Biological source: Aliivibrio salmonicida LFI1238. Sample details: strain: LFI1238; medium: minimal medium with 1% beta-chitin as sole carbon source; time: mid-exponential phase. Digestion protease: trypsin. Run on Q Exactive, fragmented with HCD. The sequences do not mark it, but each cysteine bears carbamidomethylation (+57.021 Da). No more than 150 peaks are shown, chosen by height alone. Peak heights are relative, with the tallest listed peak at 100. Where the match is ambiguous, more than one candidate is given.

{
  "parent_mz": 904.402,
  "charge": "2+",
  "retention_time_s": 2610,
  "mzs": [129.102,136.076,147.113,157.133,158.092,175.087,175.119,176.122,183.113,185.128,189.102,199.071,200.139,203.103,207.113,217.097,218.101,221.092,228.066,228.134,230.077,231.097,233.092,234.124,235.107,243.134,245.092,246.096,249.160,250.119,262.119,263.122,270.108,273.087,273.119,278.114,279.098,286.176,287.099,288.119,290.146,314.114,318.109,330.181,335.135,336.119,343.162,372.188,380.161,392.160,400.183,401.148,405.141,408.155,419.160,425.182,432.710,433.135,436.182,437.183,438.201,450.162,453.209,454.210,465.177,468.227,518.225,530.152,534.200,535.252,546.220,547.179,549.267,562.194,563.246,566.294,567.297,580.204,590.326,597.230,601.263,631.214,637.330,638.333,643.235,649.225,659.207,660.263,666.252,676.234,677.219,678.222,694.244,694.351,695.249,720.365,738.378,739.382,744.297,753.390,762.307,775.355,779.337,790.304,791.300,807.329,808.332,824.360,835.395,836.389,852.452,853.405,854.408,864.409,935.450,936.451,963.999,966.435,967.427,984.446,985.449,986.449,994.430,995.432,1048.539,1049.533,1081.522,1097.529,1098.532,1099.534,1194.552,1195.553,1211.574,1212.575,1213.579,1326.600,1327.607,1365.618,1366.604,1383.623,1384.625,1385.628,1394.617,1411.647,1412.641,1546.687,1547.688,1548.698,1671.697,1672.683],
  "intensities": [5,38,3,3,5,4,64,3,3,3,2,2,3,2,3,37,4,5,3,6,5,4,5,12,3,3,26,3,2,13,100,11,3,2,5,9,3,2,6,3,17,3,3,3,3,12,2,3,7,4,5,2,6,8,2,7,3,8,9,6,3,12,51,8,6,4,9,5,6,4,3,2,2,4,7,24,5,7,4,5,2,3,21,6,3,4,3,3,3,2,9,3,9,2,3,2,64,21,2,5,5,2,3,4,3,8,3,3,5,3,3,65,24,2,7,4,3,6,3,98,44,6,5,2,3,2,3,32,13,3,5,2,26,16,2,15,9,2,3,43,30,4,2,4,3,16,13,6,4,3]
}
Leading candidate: FNYGDNLMDTAIYDR
P(correct): 0.99
PTMs: none
Molecular formula: C79H114N20O27S
Theoretical neutral mass: 1806.7883 Da
Protein match: TonB-dependent iron-siderophore receptor (VSAL_I0137, B6EP95)
Protein's organism: Aliivibrio salmonicida
Measured neutral mass: 1806.789 Da
Order not shown by the fragments: F1-N2
Interpreted peaks: 175.119 is y1; 290.146 is y2; 453.209 is y3; 566.294 is y4; 637.330 is y5; 738.378 is y6; 853.405 is y7; 984.446 is y8; 1097.529 is y9; 549.267 is y9^2; 1211.574 is y10; 1326.600 is y11; 1383.623 is y12; 1546.687 is y13; 262.119 is b2; 425.182 is b3; 597.230 is b5; 824.360 is b7; 158.092 is y1-NH3; 273.119 is y2-NH3; 436.182 is y3-NH3; 720.365 is y6-H2O; 835.395 is y7-H2O; 966.435 is y8-H2O; 1194.552 is y10-NH3; 1365.618 is y12-H2O; 1366.604 is y12-NH3; 245.092 is b2-NH3; 408.155 is b3-NH3; 465.177 is b4-NH3; 580.204 is b5-NH3; 694.244 is b6-NH3; 807.329 is b7-NH3; 234.124 is a2; 157.133 is internal-AI-CO; 185.128 is internal-AI; 200.139 is internal-NL-CO; 221.092 is internal-YG; 228.134 is internal-NL; 230.077 is internal-DN; 250.119 is internal-NY-CO; 270.108 is internal-DTA-H2O; 278.114 is internal-NY; 279.098 is internal-YD; 286.176 is internal-TAI; 287.099 is internal-GDN; 288.119 is internal-DTA; 335.135 is internal-NYG; 336.119 is internal-YGD; 343.162 is internal-DNL; 400.183 is internal-GDNL; 419.160 is internal-MDTA; 450.162 is internal-NYGD; 136.076 is imm Y; 176.122 is y1 iso1; 246.096 is b2-NH3 iso1; 263.122 is b2 iso1; 437.183 is y3-NH3 iso1; 454.210 is y3 iso1; 567.297 is y4 iso1; 638.333 is y5 iso1; 695.249 is b6-NH3 iso1; 739.382 is y6 iso1; 808.332 is b7-NH3 iso1; 854.408 is y7 iso1; 985.449 is y8 iso1; 986.449 is y8 iso2; 1098.532 is y9 iso1; 1099.534 is y9 iso2; 1195.553 is y10-NH3 iso1; 1212.575 is y10 iso1; 1213.579 is y10 iso2; 1327.607 is y11 iso1; 1384.625 is y12 iso1; 1385.628 is y12 iso2; 1547.688 is y13 iso1; 1548.698 is y13 iso2